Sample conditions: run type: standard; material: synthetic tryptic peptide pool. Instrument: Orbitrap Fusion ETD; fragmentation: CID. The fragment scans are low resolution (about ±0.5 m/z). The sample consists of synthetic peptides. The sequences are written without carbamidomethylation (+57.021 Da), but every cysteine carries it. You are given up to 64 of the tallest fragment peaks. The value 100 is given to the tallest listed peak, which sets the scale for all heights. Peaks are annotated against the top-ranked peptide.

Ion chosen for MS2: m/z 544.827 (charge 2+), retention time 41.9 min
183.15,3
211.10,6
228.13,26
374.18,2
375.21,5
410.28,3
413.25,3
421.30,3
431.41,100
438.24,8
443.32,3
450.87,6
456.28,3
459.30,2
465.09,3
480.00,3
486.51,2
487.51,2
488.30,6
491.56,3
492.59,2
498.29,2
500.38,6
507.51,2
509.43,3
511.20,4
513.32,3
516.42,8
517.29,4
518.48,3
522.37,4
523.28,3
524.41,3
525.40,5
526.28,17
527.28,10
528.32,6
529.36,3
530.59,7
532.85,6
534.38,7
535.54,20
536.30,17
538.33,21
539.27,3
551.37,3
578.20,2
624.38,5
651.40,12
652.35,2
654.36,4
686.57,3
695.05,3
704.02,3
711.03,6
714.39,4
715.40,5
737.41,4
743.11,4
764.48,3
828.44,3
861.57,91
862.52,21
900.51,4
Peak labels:
ion	m/z
y7++	431.41
y7+	861.57
b2+	228.13
y7+ iso1	862.52
y4+	538.33
precursor-H2O++	535.54
y5+	651.40
b4+	438.24
b5-NH3+	534.38
b2-NH3+	211.10
y3+	375.21
b6+	714.39
y4+ iso1	539.27
b4-NH3+	421.30
b5+	551.37
y6+	764.48
y5+ iso1	652.35
Suggested sequence: LNPLIYSLR
Certainty: 50%
Next best: LNPIIYSLR [20%]; LNPILYSLR [15%]; LNPLLYSLR [15%]